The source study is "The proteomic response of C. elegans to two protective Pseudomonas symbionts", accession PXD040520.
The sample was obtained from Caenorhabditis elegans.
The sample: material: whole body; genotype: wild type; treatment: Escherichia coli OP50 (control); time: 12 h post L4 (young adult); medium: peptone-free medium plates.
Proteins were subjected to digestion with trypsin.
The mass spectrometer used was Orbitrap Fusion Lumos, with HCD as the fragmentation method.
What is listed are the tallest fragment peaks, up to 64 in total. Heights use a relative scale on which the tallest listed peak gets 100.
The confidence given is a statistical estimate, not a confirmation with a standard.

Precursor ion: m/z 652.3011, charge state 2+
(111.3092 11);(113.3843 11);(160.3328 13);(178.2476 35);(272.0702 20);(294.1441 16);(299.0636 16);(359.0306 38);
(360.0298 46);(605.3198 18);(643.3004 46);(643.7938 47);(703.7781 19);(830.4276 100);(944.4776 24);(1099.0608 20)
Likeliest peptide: QC(cam)ANPQTDELK, 0.90
Mods: carbamidomethylation on C2
Theoretical neutral mass: 1302.5874 Da
Intensity explained: 53%
Bonds covered: 3 of 10
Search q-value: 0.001
From protein: Protein TolB (tag-10, G5EG67)
Position in protein: 171-181
Taxon: Caenorhabditis elegans
Neutral mass: 1302.588 Da
Annotation: 830.4276 y7, 643.7938 parent-NH3++, 643.3004 parent-H2O++, 944.4776 y8, 272.0702 b2-NH3, 605.3198 y5